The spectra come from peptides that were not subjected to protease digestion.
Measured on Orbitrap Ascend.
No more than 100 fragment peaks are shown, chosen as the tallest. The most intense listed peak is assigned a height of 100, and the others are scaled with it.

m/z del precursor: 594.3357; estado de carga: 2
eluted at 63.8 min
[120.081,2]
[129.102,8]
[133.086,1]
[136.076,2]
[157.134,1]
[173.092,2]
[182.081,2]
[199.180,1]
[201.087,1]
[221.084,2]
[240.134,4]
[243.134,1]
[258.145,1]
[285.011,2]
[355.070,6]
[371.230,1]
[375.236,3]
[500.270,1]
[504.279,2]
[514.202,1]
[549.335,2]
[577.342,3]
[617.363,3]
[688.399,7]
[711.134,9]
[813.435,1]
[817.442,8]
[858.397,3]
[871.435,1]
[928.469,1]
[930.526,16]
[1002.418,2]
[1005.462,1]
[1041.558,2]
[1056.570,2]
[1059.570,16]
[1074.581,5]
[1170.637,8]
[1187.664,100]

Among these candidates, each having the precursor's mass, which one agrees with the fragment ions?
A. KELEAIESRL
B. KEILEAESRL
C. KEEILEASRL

KELEAIESRL (A). b and y ion matches: 12 for A, 9 for B and 8 for C.

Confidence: 99%
Labelled peaks: prec 1187.664; y8 930.526; y9 1059.570; y7 817.442; y6 688.399; b2-H2O 240.134; y3 375.236; y5 617.363; y4 504.279; b9 1056.570; y9-H2O 1041.558; b4 500.270; b2 258.145; b7 813.435; b3 371.230